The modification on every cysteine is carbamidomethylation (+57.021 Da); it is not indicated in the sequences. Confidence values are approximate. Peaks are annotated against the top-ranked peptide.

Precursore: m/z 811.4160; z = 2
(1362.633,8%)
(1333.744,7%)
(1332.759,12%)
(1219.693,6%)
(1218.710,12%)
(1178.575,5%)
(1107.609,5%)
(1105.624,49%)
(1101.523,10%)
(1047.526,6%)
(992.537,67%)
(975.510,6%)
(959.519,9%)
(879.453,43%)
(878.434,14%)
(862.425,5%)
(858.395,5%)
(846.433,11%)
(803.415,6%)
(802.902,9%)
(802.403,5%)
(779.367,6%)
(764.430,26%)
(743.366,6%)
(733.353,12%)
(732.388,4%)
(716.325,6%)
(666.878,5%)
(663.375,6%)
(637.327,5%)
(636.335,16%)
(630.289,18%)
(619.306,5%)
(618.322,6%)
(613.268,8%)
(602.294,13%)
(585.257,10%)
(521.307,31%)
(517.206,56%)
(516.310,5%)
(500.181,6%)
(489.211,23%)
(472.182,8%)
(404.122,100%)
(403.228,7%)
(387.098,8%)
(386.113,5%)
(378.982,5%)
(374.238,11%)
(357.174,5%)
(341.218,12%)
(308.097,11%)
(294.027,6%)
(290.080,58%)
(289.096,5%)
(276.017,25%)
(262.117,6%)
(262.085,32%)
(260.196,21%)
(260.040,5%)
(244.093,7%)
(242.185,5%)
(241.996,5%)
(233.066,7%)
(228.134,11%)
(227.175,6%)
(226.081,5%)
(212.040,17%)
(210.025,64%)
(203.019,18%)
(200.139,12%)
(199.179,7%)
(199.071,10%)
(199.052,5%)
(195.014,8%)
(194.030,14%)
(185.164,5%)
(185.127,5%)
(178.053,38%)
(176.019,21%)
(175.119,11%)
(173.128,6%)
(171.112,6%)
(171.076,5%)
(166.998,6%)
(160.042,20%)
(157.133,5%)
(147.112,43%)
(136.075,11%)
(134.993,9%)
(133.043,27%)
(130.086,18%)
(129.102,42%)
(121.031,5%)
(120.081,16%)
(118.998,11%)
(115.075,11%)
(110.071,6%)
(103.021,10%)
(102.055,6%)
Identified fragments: y1 = 147.112, y2 = 260.196, y3 = 374.238, y4 = 521.307, y5 = 636.335, y6 = 764.430, y7 = 879.453, y8 = 992.537, y9 = 1105.624, y10 = 1218.710, y11 = 1332.759, y11++ = 666.878, b2 = 290.080, b3 = 404.122, b4 = 517.206, b5 = 630.289, b7 = 858.395, b9 = 1101.523, b11 = 1362.633, y1-H2O = 129.102, y1-NH3 = 130.086, y2-H2O = 242.185, y5-H2O = 618.322, y5-NH3 = 619.306, y7-NH3 = 862.425, y8-NH3 = 975.510, b3-H2O = 386.113, b3-NH3 = 387.098, b4-NH3 = 500.181, b5-NH3 = 613.268, a1 = 133.043, a2 = 262.085, a4 = 489.211, a5 = 602.294, p-H2O++ = 802.403, p-NH3++ = 802.902, int. LL-CO = 199.179, int. NL-CO = 200.139, int. EN-H2O = 226.081, int. LL = 227.175, int. NL = 228.134, int. EN = 244.093, int. FN = 262.117, int. NLL = 341.218, int. ENL = 357.174, imm E = 102.055, imm F = 120.081
Peptide matches:
1. CENLLLDKDFNIK: 99%
Share of listed intensity explained: 63%; Backbone bonds with an ion: 11 of 12; Order not shown by the fragments: C1-E2

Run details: Source organism: Mus musculus. Conditions of this sample: strain: C57BL/6; material: testis lysate; treatment: anti-TSSK2 immunoprecipitation; extract: co-immunoprecipitation on Protein G beads. The proteins had been digested by trypsin. Which instrument and fragmentation? Q Exactive HF and HCD.